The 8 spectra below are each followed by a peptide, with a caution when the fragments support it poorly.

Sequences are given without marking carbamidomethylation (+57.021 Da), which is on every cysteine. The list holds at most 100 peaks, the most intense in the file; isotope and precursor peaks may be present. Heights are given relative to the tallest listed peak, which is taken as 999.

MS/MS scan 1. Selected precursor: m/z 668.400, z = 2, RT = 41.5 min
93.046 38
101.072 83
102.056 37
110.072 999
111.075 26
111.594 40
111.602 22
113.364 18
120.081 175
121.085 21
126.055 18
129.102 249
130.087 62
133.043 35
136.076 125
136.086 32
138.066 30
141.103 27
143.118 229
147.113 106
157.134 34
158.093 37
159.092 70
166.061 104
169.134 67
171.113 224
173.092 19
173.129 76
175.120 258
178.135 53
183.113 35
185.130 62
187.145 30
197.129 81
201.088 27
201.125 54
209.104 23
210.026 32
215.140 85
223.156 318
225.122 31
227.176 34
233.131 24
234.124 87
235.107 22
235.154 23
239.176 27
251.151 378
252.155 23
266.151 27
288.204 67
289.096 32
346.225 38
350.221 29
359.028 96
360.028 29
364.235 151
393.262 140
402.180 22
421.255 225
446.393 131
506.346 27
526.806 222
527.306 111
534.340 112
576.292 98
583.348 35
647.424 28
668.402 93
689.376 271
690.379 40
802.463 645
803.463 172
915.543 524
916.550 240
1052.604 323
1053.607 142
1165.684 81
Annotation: 175.120 y1+ | 288.204 y2+ | 576.292 y4+ | 689.376 y5+ | 802.463 y6+ | 915.543 y7+ | 1052.604 y8+ | 526.806 y8++ | 1165.684 y9+ | 583.348 y9++ | 171.113 b2+ | 421.255 b4+ | 534.340 b5+ | 647.424 b6+ | 158.093 y1-NH3+ | 143.118 a2+ | 393.262 a4+ | 506.346 a5+ | 668.402 precursor++ | 223.156 internal IH-CO | 227.176 internal LL | 251.151 internal IH | 289.096 internal CQ | 350.221 internal VIH | 364.235 internal IHL | 402.180 internal LCQ | 101.072 imm(Q) | 110.072 imm(H) | 133.043 imm(C(cam)) | 111.075 imm(H) isotope | 252.155 internal IH isotope | 527.306 y8++ isotope | 690.379 y5+ isotope | 803.463 y6+ isotope | 916.550 y7+ isotope | 1053.607 y8+ isotope
Peptide call: AVIHLLLCQLR - 99%
PTMs: only the fixed ones
Theoretical neutral mass: 1334.7857 Da
Bonds covered: 8 of 10
Measured neutral mass: 1334.785 Da

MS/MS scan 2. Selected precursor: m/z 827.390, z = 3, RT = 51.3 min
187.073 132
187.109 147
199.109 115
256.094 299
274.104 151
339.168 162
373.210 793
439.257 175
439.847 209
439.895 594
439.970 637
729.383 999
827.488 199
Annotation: 373.210 y3+ | 187.109 y3++ | 729.383 y7+ | 187.073 b2+ | 274.104 b3+ | 256.094 b3-H2O+ | 199.109 internal TP | 439.257 internal LDIP
Peptide call: DASVFQDESNMSVLDIPSATPEK - 60%; alternatively none of these - 40%
Measured neutral mass: 2479.148 Da

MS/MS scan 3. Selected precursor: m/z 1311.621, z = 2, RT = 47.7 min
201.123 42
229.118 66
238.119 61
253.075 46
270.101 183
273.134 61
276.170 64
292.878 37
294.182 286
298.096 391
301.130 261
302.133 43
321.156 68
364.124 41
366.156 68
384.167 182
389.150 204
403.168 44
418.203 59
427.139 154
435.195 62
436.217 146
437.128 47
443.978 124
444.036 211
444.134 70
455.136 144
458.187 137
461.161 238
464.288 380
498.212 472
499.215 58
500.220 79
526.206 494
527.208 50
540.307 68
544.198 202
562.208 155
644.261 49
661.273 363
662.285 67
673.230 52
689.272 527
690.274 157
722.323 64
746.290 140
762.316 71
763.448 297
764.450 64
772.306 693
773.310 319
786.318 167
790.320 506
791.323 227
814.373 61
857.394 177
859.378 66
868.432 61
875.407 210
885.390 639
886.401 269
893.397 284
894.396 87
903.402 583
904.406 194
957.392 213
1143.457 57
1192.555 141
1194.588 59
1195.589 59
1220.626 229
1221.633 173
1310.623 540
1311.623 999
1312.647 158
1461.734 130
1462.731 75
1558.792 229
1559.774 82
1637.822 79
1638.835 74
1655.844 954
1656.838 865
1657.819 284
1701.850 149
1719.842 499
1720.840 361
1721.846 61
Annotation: 294.182 y2+ | 464.288 y4+ | 763.448 y6+ | 1220.626 y11+ | 1719.842 y16+ | 229.118 b2+ | 389.150 b3+ | 526.206 b4+ | 689.272 b5+ | 790.320 b6+ | 903.402 b7+ | 276.170 y2-H2O+ | 1461.734 y14-CH4SO+ | 1558.792 y15-CH4SO+ | 1655.844 y16-CH4SO+ | 772.306 b6-H2O+ | 885.390 b7-H2O+ | 201.123 a2+ | 498.212 a4+ | 661.273 a5+ | 875.407 a7+ | 1311.623 precursor++ | 270.101 internal CH-CO | 273.134 internal HY-CO | 298.096 internal CH | 301.130 internal HY | 403.168 internal PGTM[+15.9949] | 427.139 internal ECH | 458.187 internal PSASD | 461.161 internal CHY | 500.220 internal PPGTM[+15.9949] | 562.208 internal CHYT | 302.133 internal HY isotope | 499.215 a4+ isotope | 527.208 b4+ isotope | 690.274 b5+ isotope | 764.450 y6+ isotope | 773.310 b6-H2O+ isotope | 791.323 b6+ isotope | 886.401 b7-H2O+ isotope | 904.406 b7+ isotope | 1221.633 y11+ isotope | 1462.731 y14-CH4SO+ isotope | 1656.838 y16-CH4SO+ isotope | 1720.840 y16+ isotope | 1721.846 y16+ 2nd isotope
Peptide call: VECHYTLPPGTM[+15.9949]PSASDWIGIFK - 90%
PTMs: oxidation on M12
Theoretical neutral mass: 2621.2294 Da
Bonds covered: 10 of 22
Measured neutral mass: 2621.227 Da

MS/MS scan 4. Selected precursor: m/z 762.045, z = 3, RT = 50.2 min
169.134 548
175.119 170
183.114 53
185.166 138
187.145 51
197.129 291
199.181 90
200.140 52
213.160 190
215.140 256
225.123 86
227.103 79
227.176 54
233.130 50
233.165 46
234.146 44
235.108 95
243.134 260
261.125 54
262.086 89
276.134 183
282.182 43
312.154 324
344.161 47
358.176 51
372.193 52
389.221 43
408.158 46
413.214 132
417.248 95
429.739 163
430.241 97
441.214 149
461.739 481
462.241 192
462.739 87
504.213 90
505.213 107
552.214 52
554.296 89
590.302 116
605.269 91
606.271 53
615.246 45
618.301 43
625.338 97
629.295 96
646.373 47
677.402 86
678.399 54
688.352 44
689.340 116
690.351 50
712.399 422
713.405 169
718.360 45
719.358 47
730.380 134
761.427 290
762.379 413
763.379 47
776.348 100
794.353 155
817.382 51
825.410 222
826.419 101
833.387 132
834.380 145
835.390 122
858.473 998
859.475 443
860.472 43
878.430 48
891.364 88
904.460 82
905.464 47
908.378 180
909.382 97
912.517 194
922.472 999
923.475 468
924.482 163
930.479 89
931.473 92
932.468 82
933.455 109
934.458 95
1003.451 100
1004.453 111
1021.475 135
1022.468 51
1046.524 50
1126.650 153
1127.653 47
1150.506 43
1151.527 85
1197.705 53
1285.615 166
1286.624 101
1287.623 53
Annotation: 234.146 y2+ | 825.410 y7+ | 413.214 y7++ | 922.472 y8+ | 461.739 y8++ | 243.134 b2+ | 794.353 b6+ | 908.378 b7+ | 1021.475 b8+ | 1150.506 b9+ | 858.473 y8-CH4SO+ | 904.460 y8-H2O+ | 429.739 y8-CH4SO++ | 225.123 b2-H2O+ | 372.193 b3-H2O+ | 629.295 b5-H2O+ | 891.364 b7-NH3+ | 1003.451 b8-H2O+ | 1004.453 b8-NH3+ | 215.140 a2+ | 358.176 internal PPY | 389.221 internal LFQ | 408.158 internal PYM[+15.9949] | 504.213 internal EM[+15.9949]NI | 505.213 internal PPYM[+15.9949] | 552.214 internal FQEM[+15.9949] | 430.241 y8-CH4SO++ isotope | 462.241 y8++ isotope | 462.739 y8++ 2nd isotope | 826.419 y7+ isotope | 859.475 y8-CH4SO+ isotope | 860.472 y8-CH4SO+ 2nd isotope | 905.464 y8-H2O+ isotope | 909.382 b7+ isotope | 923.475 y8+ isotope | 924.482 y8+ 2nd isotope
Peptide call: ELFQEM[+15.9949]NIELVPPYM[+15.9949]IASK - 99%
PTMs: oxidation on M6 and oxidation on M15
Theoretical neutral mass: 2283.1167 Da
Bonds covered: 8 of 18
Measured neutral mass: 2283.113 Da

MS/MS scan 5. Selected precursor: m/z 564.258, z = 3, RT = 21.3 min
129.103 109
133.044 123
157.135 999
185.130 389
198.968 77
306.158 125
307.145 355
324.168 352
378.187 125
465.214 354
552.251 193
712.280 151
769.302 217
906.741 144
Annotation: 307.145 y2+ | 378.187 y3+ | 465.214 y4+ | 552.251 y5+ | 712.280 y6+ | 769.302 y7+ | 185.130 b2+ | 129.103 y1-H2O+ | 157.135 a2+ | 306.158 internal SVH-H2O | 324.168 internal SVH | 133.044 imm(C(cam))
Peptide call: AISVHSTPEGCSSACK - 90%
PTMs: only the fixed ones
Theoretical neutral mass: 1689.7451 Da
Bonds covered: 7 of 15
Measured neutral mass: 1689.752 Da

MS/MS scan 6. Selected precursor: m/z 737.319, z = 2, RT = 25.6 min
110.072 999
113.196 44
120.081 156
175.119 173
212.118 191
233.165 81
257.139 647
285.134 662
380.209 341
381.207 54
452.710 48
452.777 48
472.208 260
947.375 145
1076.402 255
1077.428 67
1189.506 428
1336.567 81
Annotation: 175.119 y1+ | 472.208 y3+ | 947.375 y7+ | 1189.506 y9+ | 1336.567 y10+ | 285.134 b2+ | 380.209 b3-H2O+ | 257.139 a2+ | 110.072 imm(H) | 120.081 imm(F)
Peptide call: HFIECSLDCHR - 99%
PTMs: only the fixed ones
Theoretical neutral mass: 1472.6289 Da
Bonds covered: 5 of 10
Measured neutral mass: 1472.623 Da

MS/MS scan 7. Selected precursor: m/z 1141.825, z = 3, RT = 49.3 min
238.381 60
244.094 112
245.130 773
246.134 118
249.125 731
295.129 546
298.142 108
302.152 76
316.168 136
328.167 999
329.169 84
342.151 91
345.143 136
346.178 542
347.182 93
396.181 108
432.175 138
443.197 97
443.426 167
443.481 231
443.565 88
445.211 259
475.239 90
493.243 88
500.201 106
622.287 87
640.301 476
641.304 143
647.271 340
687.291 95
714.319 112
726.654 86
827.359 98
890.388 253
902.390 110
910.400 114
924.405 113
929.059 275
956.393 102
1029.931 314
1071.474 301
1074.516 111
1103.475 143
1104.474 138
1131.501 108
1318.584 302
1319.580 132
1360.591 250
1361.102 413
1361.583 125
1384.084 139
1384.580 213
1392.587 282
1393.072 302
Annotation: 295.129 y2+ | 396.181 y3+ | 640.301 y5+ | 1071.474 y9+ | 245.130 b2+ | 316.168 b3+ | 445.211 b4+ | 647.271 b6+ | 890.388 b8+ | 1074.516 b10+ | 1318.584 b12+ | 956.393 b17++ | 1029.931 b18++ | 1103.475 b19++ | 1392.587 b24++ | 622.287 y5-H2O+ | 902.390 y15-H2O++ | 1384.084 b24-NH3++ | 244.094 internal QD | 249.125 internal FT | 298.142 internal PAE | 328.167 internal PFT-H2O | 345.143 internal TQD | 346.178 internal PFT | 432.175 internal STQD | 500.201 internal PAESD | 246.134 b2+ isotope | 329.169 internal PFT-H2O isotope | 347.182 internal PFT isotope | 641.304 y5+ isotope | 1319.580 b12+ isotope | 1384.580 b24-NH3++ isotope
Peptide call: FPAESDKDALEDHM[+15.9949]DGHFFFSTQDPFTFE - 99%
PTMs: oxidation on M14
Theoretical neutral mass: 3422.4350 Da
Bonds covered: 14 of 28
Measured neutral mass: 3422.453 Da

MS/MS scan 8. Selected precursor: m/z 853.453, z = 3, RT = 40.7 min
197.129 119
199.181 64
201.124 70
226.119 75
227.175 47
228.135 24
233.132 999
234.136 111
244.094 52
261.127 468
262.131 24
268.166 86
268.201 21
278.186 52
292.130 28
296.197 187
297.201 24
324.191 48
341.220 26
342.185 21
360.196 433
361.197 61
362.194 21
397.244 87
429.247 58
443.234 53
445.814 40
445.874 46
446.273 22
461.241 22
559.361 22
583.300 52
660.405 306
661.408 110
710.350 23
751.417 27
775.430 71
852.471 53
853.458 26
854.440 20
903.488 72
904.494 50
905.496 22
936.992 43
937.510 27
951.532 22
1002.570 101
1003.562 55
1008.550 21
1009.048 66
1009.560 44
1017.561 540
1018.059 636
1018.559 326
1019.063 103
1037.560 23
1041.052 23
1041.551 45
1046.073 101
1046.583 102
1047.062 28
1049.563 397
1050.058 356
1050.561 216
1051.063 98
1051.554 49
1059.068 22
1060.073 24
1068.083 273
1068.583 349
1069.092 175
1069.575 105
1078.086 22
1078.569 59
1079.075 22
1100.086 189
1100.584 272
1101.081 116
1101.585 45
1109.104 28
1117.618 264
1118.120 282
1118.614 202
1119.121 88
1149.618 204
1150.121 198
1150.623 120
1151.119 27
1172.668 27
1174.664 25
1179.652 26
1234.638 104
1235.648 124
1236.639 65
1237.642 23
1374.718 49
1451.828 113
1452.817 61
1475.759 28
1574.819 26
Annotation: 446.273 y4+ | 559.361 y5+ | 660.405 y6+ | 775.430 y7+ | 903.488 y8+ | 1002.570 y9+ | 1172.668 y11+ | 936.992 y17++ | 1049.563 y19++ | 1100.086 y20++ | 1149.618 y21++ | 261.127 b2+ | 360.196 b3+ | 461.241 b4+ | 429.247 y4-NH3+ | 1451.828 y14-CH4SO+ | 1017.561 y19-CH4SO++ | 1041.052 y19-NH3++ | 1068.083 y20-CH4SO++ | 1117.618 y21-CH4SO++ | 197.129 b2-CH4SO+ | 296.197 b3-CH4SO+ | 342.185 b3-H2O+ | 397.244 b4-CH4SO+ | 443.234 b4-H2O+ | 233.132 a2+ | 853.458 precursor+++ | 201.124 internal VT | 226.119 internal PQ | 228.135 internal VQ | 244.094 internal QD | 341.220 internal IVQ | 583.300 internal PQSNR | 234.136 a2+ isotope | 262.131 b2+ isotope | 297.201 b3-CH4SO+ isotope | 361.197 b3+ isotope | 661.408 y6+ isotope | 904.494 y8+ isotope | 905.496 y8+ 2nd isotope | 1018.059 y19-CH4SO++ isotope | 1018.559 y19-CH4SO++ 2nd isotope | 1019.063 y19-CH4SO++ 3rd isotope | 1041.551 y19-NH3++ isotope | 1050.058 y19++ isotope | 1050.561 y19++ 2nd isotope | 1051.063 y19++ 3rd isotope | 1068.583 y20-CH4SO++ isotope | 1069.092 y20-CH4SO++ 2nd isotope | 1100.584 y20++ isotope | 1101.081 y20++ 2nd isotope | 1101.585 y20++ 3rd isotope | 1118.120 y21-CH4SO++ isotope | 1118.614 y21-CH4SO++ 2nd isotope | 1119.121 y21-CH4SO++ 3rd isotope | 1150.121 y21++ isotope | 1150.623 y21++ 2nd isotope | 1151.119 y21++ 3rd isotope
Peptide call: M[+15.9949]IVTPQSNRPVM[+15.9949]GIVQDTLTAVR - 99%
PTMs: oxidation on M1 and oxidation on M12
Theoretical neutral mass: 2557.3356 Da
Bonds covered: 11 of 22
Measured neutral mass: 2557.337 Da

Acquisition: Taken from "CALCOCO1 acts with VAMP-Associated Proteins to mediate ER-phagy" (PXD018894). The sample material stems from Homo sapiens. The sample: strain: Flp-In T-REx HEK293; material: cell lysate; genotype: stable expression of EGFP-CALCOCO1; treatment: bait: EGFP-CALCOCO1; extract: GFP immunoprecipitate. Proteins were proteolysed with trypsin. The mass spectrometer used was Q Exactive, with HCD as the fragmentation method.